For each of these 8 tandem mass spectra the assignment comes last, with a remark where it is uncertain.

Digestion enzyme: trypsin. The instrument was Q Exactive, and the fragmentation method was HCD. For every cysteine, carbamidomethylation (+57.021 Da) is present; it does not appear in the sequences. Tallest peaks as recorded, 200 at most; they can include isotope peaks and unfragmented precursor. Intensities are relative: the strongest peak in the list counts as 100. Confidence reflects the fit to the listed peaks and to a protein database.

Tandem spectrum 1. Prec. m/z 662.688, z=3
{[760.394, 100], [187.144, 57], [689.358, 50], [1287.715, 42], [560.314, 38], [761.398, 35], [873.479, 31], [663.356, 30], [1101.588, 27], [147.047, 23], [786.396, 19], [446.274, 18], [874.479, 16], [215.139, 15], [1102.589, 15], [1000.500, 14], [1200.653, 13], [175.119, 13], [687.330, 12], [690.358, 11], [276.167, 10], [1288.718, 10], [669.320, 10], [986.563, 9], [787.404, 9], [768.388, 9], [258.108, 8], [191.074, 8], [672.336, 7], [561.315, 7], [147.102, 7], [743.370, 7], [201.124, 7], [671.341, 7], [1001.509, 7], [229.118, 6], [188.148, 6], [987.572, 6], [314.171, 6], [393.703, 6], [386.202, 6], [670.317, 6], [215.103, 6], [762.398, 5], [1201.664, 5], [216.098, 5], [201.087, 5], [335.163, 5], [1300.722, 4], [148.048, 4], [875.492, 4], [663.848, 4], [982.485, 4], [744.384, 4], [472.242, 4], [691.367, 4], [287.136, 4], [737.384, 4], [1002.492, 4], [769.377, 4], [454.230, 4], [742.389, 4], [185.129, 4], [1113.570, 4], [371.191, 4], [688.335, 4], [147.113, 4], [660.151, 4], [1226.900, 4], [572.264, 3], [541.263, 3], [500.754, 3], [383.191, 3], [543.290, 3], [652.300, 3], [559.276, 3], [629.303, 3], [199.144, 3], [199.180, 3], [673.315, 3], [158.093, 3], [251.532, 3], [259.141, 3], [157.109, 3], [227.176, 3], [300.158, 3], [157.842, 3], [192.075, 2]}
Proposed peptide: TLGEASQVVDLLAENGLSR(me) [outside chance, 25%]; something unlisted [favoured, 75%]
Matched peaks:
y2+	276.167
y4+	446.274
y5+	560.314
y6+	689.358
y7+	760.394
y8+	873.479
y9+	986.563
y10+	1101.588
y11+	1200.653
b2+	215.139
b5+	472.242
b6+	559.276
b7+	687.330
b8+	786.396
b10+	1000.500
b11+	1113.570
y2-NH3+	259.141
y5-NH3+	543.290
y6-H2O+	671.341
y6-NH3+	672.336
y7-H2O+	742.389
y7-NH3+	743.370
b4-H2O+	383.191
b5-H2O+	454.230
b6-H2O+	541.263
b7-H2O+	669.320
b8-H2O+	768.388
b8-NH3+	769.377
b10-H2O+	982.485
a2+	187.144
internal LA	185.129
internal VV	199.144
internal LL-CO	199.180
internal EA	201.087
internal LS	201.124
internal VD	215.103
internal SQ	216.098
internal LL	227.176
internal DL	229.118
internal GEA	258.108
internal ASQ	287.136
internal LGE	300.158
internal VVD	314.171
internal LGEA	371.191
internal ASQV	386.202
a2+ isotope	188.148
y5+ isotope	561.315
b7+ isotope	688.335
y6+ isotope	690.358
y6+ 2nd isotope	691.367
y7+ isotope	761.398
y7+ 2nd isotope	762.398
b8+ isotope	787.404
y8+ isotope	874.479
y9+ isotope	987.572
b10+ isotope	1001.509
y10+ isotope	1102.589
y11+ isotope	1201.664

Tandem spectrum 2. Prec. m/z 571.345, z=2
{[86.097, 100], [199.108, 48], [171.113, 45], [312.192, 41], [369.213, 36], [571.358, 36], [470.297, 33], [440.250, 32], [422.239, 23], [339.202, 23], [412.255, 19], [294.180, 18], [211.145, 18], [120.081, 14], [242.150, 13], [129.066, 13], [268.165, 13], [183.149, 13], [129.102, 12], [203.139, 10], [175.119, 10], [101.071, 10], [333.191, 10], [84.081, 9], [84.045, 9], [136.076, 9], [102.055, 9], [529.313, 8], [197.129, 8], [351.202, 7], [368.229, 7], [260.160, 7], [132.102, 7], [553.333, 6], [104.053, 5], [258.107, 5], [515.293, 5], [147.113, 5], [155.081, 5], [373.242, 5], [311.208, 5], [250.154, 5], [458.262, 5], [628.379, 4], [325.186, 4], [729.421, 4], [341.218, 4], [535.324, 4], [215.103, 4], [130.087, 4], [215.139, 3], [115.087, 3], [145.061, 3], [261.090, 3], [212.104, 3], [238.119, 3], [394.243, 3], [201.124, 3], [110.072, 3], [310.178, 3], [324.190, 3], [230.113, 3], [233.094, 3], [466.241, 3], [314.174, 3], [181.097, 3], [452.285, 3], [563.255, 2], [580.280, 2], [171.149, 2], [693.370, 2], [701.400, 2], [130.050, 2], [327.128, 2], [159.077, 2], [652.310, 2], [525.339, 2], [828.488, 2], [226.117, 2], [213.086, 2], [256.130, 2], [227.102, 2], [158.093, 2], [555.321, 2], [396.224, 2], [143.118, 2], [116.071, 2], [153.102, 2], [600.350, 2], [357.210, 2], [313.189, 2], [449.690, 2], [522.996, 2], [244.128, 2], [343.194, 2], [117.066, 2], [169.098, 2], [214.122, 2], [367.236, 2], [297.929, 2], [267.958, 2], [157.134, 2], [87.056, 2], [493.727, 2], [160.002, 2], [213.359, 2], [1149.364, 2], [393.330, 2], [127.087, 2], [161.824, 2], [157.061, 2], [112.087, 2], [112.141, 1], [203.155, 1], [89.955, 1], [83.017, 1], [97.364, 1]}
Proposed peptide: GLAGIPPAIFGK with an M+1 precursor [probable, 95%]
Modified residues: none; Bond coverage: 6 of 11
Matched peaks:
y1+	147.113
y3+	351.202
y5+	535.324
b2+	171.113
b3+	242.150
b5+	412.255
y1-H2O+	129.102
y1-NH3+	130.087
y3-H2O+	333.191
b2-H2O+	153.102
b5-H2O+	394.243
a2+	143.118
internal GIP	268.165
internal AGIP	339.202
imm. K-NH3	84.081
imm. L/I	86.097
imm. F	120.081

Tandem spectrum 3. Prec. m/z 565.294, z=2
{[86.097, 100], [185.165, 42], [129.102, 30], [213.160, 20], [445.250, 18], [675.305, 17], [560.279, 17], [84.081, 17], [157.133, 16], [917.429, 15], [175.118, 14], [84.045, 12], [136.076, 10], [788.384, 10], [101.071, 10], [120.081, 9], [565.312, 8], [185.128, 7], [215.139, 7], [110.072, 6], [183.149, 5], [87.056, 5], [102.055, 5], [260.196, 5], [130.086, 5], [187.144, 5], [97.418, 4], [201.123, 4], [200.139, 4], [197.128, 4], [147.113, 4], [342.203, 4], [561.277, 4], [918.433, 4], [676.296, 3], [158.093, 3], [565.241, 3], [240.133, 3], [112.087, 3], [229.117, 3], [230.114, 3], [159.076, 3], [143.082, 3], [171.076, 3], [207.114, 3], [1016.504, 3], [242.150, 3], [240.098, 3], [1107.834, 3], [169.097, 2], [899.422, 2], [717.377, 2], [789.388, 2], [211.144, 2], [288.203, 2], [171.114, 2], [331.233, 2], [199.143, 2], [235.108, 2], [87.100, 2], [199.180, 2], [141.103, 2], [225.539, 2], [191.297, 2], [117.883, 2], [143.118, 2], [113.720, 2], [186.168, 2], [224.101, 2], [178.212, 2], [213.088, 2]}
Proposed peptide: IVELN(deam)DGGVGR [favoured, 70%]; IVEIN(deam)DGGVGR [outside chance, 25%]
These differ only by I and L, which have the same mass.
Matched peaks for the first candidate:
y1+	175.118
y5+	445.250
y6+	560.279
y7+	675.305
y8+	788.384
y9+	917.429
y10+	1016.504
b2+	213.160
b3+	342.203
y1-NH3+	158.093
y9-H2O+	899.422
a2+	185.165
internal VE-CO	201.123
internal VE	229.117
imm. E-H2O	84.045
imm. L/I	86.097
imm. E	102.055
imm. R-NH3	112.087
imm. L/I isotope	87.100
a2+ isotope	186.168
y8+ isotope	789.388
y9+ isotope	918.433

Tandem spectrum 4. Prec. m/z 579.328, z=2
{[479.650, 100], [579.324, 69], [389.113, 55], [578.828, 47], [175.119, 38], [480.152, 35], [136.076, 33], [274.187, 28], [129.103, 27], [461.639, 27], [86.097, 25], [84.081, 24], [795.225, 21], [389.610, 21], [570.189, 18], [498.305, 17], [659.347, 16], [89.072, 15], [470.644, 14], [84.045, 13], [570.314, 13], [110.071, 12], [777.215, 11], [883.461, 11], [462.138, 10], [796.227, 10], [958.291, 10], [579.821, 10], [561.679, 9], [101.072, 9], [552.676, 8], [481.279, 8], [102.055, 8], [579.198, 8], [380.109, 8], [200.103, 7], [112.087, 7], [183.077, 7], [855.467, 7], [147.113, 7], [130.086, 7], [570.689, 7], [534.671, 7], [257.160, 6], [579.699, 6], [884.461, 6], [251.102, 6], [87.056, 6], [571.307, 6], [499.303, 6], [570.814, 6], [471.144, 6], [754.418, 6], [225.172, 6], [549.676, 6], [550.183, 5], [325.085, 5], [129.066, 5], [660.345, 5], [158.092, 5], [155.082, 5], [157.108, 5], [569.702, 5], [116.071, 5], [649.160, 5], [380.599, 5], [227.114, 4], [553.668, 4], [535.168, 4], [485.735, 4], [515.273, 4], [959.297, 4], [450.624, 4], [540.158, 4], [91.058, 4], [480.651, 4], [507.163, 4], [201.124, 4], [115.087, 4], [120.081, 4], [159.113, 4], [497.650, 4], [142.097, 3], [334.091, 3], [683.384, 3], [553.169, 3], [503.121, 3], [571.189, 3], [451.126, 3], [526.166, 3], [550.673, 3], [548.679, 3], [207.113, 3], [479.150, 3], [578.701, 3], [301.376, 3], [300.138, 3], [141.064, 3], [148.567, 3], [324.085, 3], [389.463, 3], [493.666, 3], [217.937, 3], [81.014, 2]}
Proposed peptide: RLLDQGAEVR with an M+1 precursor [secure, 99%]
Modified residues: none; Bond coverage: 5 of 9
Matched peaks:
y1+	175.119
y2+	274.187
y6+	659.347
b4+	498.305
b6+	683.384
b7+	754.418
b8+	883.461
y1-H2O+	157.108
y1-NH3+	158.092
y2-NH3+	257.160
b4-NH3+	481.279
a8+	855.467
prec-NH3++	570.314
prec++	578.828
imm. E-H2O	84.045
imm. L/I	86.097
imm. Q	101.072
imm. E	102.055
imm. R-NH3	112.087
prec-NH3++ isotope	570.814
prec++ isotope	579.324
prec++ 2nd isotope	579.821
y6+ isotope	660.345
b8+ isotope	884.461

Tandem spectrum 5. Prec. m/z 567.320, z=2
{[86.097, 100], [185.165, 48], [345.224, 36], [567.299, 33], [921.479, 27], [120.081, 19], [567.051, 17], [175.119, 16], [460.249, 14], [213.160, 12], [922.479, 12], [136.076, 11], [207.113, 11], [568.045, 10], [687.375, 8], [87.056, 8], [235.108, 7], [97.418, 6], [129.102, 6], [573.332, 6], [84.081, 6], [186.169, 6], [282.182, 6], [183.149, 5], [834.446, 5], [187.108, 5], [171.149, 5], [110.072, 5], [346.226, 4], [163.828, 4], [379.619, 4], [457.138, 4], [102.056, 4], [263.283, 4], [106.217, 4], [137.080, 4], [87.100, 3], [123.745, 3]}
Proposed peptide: IVSFNIN(deam)GLR [secure, 99%]
Modified residues: deamidation on N7; Bond coverage: 7 of 9
Matched peaks:
y1+	175.119
y3+	345.224
y4+	460.249
y5+	573.332
y6+	687.375
y7+	834.446
y8+	921.479
b2+	213.160
b3-H2O+	282.182
a2+	185.165
internal VS	187.108
internal SF-CO	207.113
internal SF	235.108
imm. L/I	86.097
imm. N	87.056
imm. F	120.081
imm. L/I isotope	87.100
a2+ isotope	186.169
y3+ isotope	346.226
y8+ isotope	922.479

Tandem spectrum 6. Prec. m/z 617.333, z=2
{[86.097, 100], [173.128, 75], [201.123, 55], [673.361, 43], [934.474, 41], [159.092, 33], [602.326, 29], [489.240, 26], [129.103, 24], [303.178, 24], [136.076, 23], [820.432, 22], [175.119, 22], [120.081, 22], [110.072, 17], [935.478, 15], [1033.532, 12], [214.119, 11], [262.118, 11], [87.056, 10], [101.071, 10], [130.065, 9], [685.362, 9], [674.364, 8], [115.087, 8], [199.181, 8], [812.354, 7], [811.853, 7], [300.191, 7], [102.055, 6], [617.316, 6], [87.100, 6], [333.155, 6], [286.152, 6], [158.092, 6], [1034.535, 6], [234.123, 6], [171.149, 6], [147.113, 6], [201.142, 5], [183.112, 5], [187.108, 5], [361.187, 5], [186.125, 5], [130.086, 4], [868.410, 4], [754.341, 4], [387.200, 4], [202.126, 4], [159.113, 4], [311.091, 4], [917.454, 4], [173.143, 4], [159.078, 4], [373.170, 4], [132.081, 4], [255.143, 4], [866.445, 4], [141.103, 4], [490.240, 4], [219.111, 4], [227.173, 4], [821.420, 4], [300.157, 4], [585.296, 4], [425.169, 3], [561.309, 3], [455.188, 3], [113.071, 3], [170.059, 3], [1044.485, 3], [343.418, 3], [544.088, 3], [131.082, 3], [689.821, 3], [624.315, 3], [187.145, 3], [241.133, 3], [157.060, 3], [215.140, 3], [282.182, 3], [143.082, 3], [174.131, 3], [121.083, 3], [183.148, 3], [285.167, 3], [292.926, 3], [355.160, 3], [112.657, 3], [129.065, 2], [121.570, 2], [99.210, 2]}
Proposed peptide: SLVNFAIGNE(me)R [favoured, 80%]; something unlisted [outside chance, 20%]
Matched peaks:
y1+	175.119
y4+	489.240
y5+	602.326
y6+	673.361
y7+	820.432
y8+	934.474
y9+	1033.532
b2+	201.123
b3+	300.191
b5+	561.309
y1-NH3+	158.092
y5-NH3+	585.296
y8-NH3+	917.454
b2-H2O+	183.112
b3-H2O+	282.182
a2+	173.128
internal VN-CO	186.125
internal VN	214.119
internal FA	219.111
internal NF-CO	234.123
internal NF	262.118
internal NFA	333.155
internal VNF	361.187
imm. L/I	86.097
imm. N	87.056
imm. F	120.081
imm. L/I isotope	87.100
imm. F isotope	121.083
a2+ isotope	174.131
b2+ isotope	202.126
y4+ isotope	490.240
y6+ isotope	674.364
y8+ isotope	935.478
y9+ isotope	1034.535

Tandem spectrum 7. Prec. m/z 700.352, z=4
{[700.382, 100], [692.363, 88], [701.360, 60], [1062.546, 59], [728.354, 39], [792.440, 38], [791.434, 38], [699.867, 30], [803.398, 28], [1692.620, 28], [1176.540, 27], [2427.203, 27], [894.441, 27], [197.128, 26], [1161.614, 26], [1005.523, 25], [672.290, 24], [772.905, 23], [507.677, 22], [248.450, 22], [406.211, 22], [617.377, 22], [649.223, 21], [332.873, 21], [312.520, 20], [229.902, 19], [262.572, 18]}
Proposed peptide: QIEEM(ox)RGQGFPIAYVGDVVGTGSSRK with an M+1 precursor [outside chance, 35%]; QIEEMRGQGFP(ox)IAYVGDVVGTGSSRK with an M+1 precursor [outside chance, 20%]; something unlisted [uncertain, 45%]
Same sequence; the site is what is uncertain.
Matched peaks for the first candidate:
y7+	692.363
y8+	791.434
y10+	1005.523
y11+	1062.546
y12+	1161.614
y23+	2427.203
b13-H2O++	728.354
y8+ isotope	792.440

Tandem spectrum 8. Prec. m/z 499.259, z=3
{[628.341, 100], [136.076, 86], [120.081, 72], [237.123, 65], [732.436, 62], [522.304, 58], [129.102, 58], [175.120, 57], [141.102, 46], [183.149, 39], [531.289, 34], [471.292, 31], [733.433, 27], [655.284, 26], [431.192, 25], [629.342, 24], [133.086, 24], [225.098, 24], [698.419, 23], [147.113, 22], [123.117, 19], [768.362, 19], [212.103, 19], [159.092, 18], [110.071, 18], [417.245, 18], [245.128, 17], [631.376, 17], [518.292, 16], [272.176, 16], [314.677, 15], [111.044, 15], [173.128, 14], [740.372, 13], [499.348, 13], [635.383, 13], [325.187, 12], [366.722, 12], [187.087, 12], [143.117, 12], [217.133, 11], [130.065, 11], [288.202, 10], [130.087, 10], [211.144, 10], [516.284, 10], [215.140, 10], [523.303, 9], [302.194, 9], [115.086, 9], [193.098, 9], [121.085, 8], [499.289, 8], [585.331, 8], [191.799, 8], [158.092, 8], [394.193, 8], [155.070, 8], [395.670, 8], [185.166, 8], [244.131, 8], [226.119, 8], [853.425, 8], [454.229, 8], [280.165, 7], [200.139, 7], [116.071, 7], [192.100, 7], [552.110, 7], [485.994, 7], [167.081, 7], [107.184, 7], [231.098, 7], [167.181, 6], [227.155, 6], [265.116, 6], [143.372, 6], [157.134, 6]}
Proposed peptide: SHPFEGIVPNLER with an M+1 precursor [probable, 90%]
Modified residues: none; Bond coverage: 7 of 12
Matched peaks:
y1+	175.120
y3+	417.245
y4+	531.289
y5+	628.341
y5++	314.677
b2+	225.098
b6+	655.284
b7+	768.362
y1-NH3+	158.092
a7+	740.372
internal PNL	325.187
internal PFEG	431.192
internal PNLE	454.229
imm. H	110.071
imm. F	120.081
imm. F isotope	121.085
y5+ isotope	629.342